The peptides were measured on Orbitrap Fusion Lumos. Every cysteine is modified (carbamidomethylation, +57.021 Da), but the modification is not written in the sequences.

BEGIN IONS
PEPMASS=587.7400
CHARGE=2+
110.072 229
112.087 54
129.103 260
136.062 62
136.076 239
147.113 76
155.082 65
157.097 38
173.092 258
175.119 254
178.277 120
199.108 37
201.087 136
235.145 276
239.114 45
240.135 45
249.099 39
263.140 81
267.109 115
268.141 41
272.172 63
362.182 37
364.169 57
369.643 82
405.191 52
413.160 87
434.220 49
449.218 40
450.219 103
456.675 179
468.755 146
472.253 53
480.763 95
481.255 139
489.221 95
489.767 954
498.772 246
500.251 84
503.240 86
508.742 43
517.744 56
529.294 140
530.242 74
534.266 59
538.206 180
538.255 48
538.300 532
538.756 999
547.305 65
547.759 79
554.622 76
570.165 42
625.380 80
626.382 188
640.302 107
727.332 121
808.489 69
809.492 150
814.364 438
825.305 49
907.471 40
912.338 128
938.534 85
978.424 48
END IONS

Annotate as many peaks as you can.
175.119 -> y1 +R, 434.220 -> y4 +MGA, 369.643 -> y6^2 +HS(+79.97), 825.305 -> y7 +S, 413.160 -> y7^2, 912.338 -> y8 +S, 456.675 -> y8^2, 538.206 -> y9^2 +Y, 263.140 -> b2 +VY, 503.240 -> y5-98, 640.302 -> y6-98, 727.332 -> y7-98, 364.169 -> y7-98^2, 814.364 -> y8-98, 489.221 -> y9-98^2, 235.145 -> a2, 538.756 -> precursor-98^2, 110.072 -> imm(H), 112.087 -> imm(R-17), 136.076 -> imm(Y)

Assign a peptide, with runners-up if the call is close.
VYSSHS(+79.97)MGAR
How sure: high, 98%

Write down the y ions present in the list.
y1, y4, y6, y7, y8 and y9.

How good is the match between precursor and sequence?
+1.4 ppm, based on a calculated m/z of 587.7392.

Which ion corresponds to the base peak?
The annotation at m/z 538.756 is precursor-98^2, which stands for the whole peptide after loss of phosphoric acid.